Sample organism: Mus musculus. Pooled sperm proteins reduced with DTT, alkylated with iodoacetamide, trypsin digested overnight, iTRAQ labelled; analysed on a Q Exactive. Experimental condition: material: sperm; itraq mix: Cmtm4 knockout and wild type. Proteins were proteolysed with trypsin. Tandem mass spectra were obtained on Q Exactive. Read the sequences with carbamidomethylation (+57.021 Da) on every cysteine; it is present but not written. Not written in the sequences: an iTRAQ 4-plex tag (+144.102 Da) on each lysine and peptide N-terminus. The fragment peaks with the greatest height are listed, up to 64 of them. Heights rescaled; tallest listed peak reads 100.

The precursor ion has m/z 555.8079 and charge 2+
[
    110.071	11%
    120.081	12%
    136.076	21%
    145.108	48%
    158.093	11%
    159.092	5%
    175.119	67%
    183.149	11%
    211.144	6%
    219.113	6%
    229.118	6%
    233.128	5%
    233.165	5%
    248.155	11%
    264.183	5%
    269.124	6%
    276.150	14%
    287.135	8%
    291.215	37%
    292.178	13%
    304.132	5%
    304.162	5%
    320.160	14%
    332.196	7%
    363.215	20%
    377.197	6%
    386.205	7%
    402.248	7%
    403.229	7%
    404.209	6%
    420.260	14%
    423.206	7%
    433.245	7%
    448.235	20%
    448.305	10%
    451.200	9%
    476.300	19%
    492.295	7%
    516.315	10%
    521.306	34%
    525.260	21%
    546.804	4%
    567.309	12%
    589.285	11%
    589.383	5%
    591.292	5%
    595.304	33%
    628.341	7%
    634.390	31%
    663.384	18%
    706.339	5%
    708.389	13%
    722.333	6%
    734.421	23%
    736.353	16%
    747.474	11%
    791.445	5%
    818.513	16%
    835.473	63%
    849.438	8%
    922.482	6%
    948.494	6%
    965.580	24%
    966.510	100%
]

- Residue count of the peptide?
  8 residues in total.

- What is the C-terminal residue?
  Arginine (R).

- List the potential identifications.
  MTAFIVER, 99%

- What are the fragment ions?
  120.081 is imm. F, 145.108 is intact tag, 158.093 is y1-NH3, 175.119 is y1, 248.155 is a1, 276.150 is b1, 287.135 is y2-NH3, 304.162 is y2, 320.160 is int. TAF, 332.196 is y5^2, 377.197 is b2, 386.205 is y3-NH3, 403.229 is y3, 433.245 is int. TAFI, 448.235 is b3, 516.315 is y4, 546.804 is precursor-H2O^2, 567.309 is a4, 595.304 is b4, 663.384 is y5, 708.389 is b5, 734.421 is y6, 835.473 is y7